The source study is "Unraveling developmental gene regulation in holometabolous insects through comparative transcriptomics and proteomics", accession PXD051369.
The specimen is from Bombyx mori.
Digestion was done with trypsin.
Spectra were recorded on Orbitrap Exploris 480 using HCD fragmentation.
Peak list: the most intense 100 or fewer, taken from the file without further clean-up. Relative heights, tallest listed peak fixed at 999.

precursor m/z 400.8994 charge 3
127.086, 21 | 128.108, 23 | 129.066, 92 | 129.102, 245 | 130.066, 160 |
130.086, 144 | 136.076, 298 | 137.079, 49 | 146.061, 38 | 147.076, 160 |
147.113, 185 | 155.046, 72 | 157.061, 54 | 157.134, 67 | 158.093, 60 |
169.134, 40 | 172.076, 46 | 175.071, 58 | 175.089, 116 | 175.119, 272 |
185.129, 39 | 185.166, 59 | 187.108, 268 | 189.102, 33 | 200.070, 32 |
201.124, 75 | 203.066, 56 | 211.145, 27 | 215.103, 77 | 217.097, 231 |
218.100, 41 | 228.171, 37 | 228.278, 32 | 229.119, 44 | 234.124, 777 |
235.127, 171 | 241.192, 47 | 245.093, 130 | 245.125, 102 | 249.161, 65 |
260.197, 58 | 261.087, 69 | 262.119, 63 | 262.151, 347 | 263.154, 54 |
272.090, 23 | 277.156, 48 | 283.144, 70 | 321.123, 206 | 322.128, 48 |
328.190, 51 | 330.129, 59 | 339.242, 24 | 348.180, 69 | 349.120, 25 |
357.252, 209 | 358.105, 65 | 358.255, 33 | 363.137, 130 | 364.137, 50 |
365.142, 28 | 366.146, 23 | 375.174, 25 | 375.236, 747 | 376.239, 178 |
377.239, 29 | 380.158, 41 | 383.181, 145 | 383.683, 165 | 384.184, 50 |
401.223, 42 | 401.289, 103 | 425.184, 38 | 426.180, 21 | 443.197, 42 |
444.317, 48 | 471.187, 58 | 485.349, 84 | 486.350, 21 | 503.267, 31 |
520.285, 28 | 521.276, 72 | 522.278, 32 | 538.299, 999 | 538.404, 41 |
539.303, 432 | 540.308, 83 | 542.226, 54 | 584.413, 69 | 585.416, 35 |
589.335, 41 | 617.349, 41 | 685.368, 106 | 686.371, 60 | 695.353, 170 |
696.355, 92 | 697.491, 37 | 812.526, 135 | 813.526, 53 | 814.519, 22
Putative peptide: SSDVDIVKPLK
Chance of being right: 0.90
Calculated monoisotopic mass: 1199.6762 Da
Intensity explained: 15%
Bond coverage: 8 of 10
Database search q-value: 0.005
Measured neutral mass: 1199.676 Da
Residues whose order the peaks leave open: D3-V4
Matched peaks:
129.102: y1-H2O
130.086: y1-NH3
147.076: a2
147.113: y1
157.061: b2-H2O
175.071: b2
260.197: y2
272.090: b3-H2O
339.242: y3-H2O
357.252: y3
358.255: y3 isotope
485.349: y4
486.350: y4 isotope
584.413: y5
585.416: y5 isotope
697.491: y6
812.526: y7
813.526: y7 isotope